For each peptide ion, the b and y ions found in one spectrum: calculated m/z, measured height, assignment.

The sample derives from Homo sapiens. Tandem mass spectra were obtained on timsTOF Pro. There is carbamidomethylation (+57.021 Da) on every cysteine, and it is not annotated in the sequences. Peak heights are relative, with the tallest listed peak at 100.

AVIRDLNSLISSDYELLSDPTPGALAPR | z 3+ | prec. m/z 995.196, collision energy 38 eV
341.21=73 y(7)^2,
343.21=65 y(3),
440.26=40 y(9)^2,
548.33=60 b(10)^2,
668.41=16 b(6),
681.40=100 y(7),
692.88=42 b(13)^2,
718.89=85 y(14)^2,
782.45=80 y(8),
838.93=61 b(15)^2,
879.50=87 y(9),
895.47=54 b(16)^2,
952.01=87 b(17)^2,
994.53=60 y(10),
995.53=69 b(18)^2,
1053.04=73 b(19)^2,
1081.56=45 y(11),
1095.65=19 b(10),
1182.68=8 b(11),
1194.65=54 y(12),
1384.74=27 b(13),
1547.81=55 b(14)

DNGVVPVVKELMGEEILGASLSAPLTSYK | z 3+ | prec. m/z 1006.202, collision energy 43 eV
287.10=57 b(3),
386.17=65 b(4),
397.21=64 y(3),
485.24=19 b(5),
569.31=88 y(11)^2,
708.39=6 y(6),
779.43=63 y(7),
780.43=40 b(8),
798.90=84 b(15)^2,
855.44=41 b(16)^2,
866.46=100 y(8),
911.98=31 b(17)^2,
979.55=39 y(9),
1019.53=18 b(20)^2,
1066.58=55 y(10),
1137.61=32 y(11),
1150.65=29 b(11),
1194.64=56 y(12),
1266.69=38 y(24)^2,
1316.22=30 y(25)^2,
1365.75=32 y(26)^2,
1420.80=14 y(14)

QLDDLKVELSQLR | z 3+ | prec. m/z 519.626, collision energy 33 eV
288.20=18 y(2),
357.18=5 b(3),
416.26=8 y(3),
472.20=13 b(4),
486.80=26 y(8)^2,
503.29=100 y(4),
543.34=12 y(9)^2,
571.31=28 b(10)^2,
585.29=9 b(5),
600.85=12 y(10)^2,
616.38=66 y(5),
658.36=13 y(11)^2,
714.91=11 y(12)^2,
745.42=93 y(6),
812.45=3 b(7),
844.49=82 y(7),
972.58=43 y(8),
1085.67=5 y(9),
1200.69=1 y(10)

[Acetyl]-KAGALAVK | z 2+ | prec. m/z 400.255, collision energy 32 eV
299.17=67 b(3),
370.21=100 b(4),
483.29=68 b(5),
501.34=65 y(5),
558.36=88 y(6),
629.40=83 y(7)

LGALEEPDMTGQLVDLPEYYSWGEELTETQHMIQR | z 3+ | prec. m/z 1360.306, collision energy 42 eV
484.28=43 b(5),
613.32=72 b(6),
913.47=31 y(7),
1057.49=54 b(10),
1256.64=70 y(10),
1362.63=100 y(22)^2

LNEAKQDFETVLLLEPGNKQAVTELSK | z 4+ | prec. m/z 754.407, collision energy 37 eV
234.14=23 y(2),
347.23=43 y(3),
400.20=32 b(7)^2,
428.21=34 b(4),
538.26=30 b(9)^2,
559.31=25 y(10)^2,
577.32=38 y(5),
588.78=38 b(10)^2,
636.35=100 y(12)^2,
638.31=41 b(11)^2,
676.39=13 y(6),
694.86=61 b(12)^2,
700.87=39 y(13)^2,
747.42=34 y(7),
757.41=36 y(14)^2,
799.39=19 b(7),
813.96=31 y(15)^2,
870.50=34 y(16)^2,
875.48=37 y(8),
920.03=40 y(17)^2,
946.46=20 b(8),
970.56=31 y(18)^2,
1075.51=21 b(9),
1176.55=12 b(10),
1271.70=7 y(12),
1275.62=29 b(11),
1400.74=36 y(13)

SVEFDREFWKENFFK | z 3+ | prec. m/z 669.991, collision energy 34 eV
294.18=37 y(2),
406.72=100 y(6)^2,
441.25=33 y(3),
499.76=81 y(7)^2,
555.29=39 y(4),
598.77=92 b(9)^2,
684.34=48 y(5),
773.38=40 y(11)^2,
812.43=35 y(6),
846.91=34 y(12)^2,
863.39=7 b(7),
911.43=45 y(13)^2,
998.51=19 y(7),
1010.46=17 b(8)

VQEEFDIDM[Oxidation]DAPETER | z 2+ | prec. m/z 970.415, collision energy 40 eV
304.16=90 y(2),
405.21=73 y(3),
486.22=76 b(4),
534.25=46 y(4),
631.30=100 y(5),
633.29=34 b(5),
702.34=44 y(6),
748.31=44 b(6),
817.37=50 y(7),
861.40=19 b(7),
964.40=78 y(8),
1079.43=36 y(9),
1192.52=84 y(10),
1307.54=62 y(11),
1309.53=43 b(11),
1454.61=39 y(12)

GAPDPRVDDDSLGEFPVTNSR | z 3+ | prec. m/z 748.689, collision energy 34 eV
337.19=63 y(6)^2,
477.24=36 y(4),
576.31=68 y(5),
619.79=56 b(12)^2,
648.30=43 b(13)^2,
673.36=67 y(6),
712.82=71 b(14)^2,
786.35=36 b(15)^2,
820.43=71 y(7),
949.47=31 y(8),
1006.50=100 y(9),
1038.45=46 b(10),
1058.50=76 y(19)^2,
1238.56=63 b(12),
1295.59=45 b(13)

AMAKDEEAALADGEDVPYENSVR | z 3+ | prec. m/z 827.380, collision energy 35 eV
432.71=70 y(7)^2,
475.26=39 y(4),
515.75=63 b(10)^2,
551.27=100 b(11)^2,
759.32=44 b(15)^2,
767.37=78 y(6),
808.86=62 b(16)^2,
846.37=41 b(8),
864.42=44 y(7),
917.40=70 b(9),
963.49=39 y(8),
1030.49=61 b(10),
1101.52=23 b(11),
1450.64=34 y(13)

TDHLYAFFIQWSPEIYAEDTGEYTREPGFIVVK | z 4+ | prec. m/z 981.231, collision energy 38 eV
331.72=8 y(6)^2,
424.70=8 b(7)^2,
458.33=17 y(4),
467.22=58 b(4),
498.23=100 b(8)^2,
554.78=62 b(9)^2,
630.29=46 b(5),
701.33=64 b(6),
711.85=65 b(11)^2,
755.36=18 b(12)^2,
848.39=67 b(7),
868.41=62 b(14)^2,
995.46=93 b(8),
1006.48=73 b(16)^2,
1037.51=78 y(18)^2,
1094.05=8 y(19)^2,
1108.55=23 b(9),
1207.10=80 y(21)^2,
1236.60=44 b(10),
1250.62=53 y(22)^2,
1343.66=43 y(23)^2,
1509.72=28 b(12),
1611.30=8 y(27)^2

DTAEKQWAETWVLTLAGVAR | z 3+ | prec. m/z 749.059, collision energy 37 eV
402.25=82 y(4),
473.28=51 y(5),
530.24=79 b(9)^2,
545.26=67 b(5),
580.76=90 b(10)^2,
586.37=49 y(6),
687.41=91 y(7),
800.50=100 y(8),
859.39=85 b(7),
899.57=74 y(9),
930.43=43 b(8),
1160.52=64 b(10)

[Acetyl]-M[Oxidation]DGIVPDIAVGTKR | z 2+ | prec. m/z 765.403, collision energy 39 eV
362.10=37 b(3),
475.19=30 b(4),
574.25=14 b(5),
631.39=16 y(6),
744.47=17 y(7),
859.50=11 y(8),
956.55=100 y(9),
1055.62=20 y(10),
1168.70=19 y(11),
1340.75=11 y(13)